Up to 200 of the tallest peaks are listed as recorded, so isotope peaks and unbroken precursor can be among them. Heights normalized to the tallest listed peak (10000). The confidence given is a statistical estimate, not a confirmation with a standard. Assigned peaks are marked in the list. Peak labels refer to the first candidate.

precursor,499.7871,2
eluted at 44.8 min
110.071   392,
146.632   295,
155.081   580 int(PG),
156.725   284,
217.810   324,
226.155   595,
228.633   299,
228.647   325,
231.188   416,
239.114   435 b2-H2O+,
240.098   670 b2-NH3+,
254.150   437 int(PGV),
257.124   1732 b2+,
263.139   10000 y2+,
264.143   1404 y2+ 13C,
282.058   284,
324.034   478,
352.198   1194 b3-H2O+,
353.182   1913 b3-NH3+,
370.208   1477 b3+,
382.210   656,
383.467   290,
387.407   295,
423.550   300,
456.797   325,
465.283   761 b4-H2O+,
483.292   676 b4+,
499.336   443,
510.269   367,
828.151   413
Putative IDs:
1. QQLIPGVPF (0.98)
Modified residues: none | Monoisotopic mass: 997.5597 Da | Cleavages seen: 4 of 8 | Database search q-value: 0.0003 | Cleavage: one end was not made by the enzyme

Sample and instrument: Proteins were subjected to digestion with trypsin. Instrument | Q Exactive.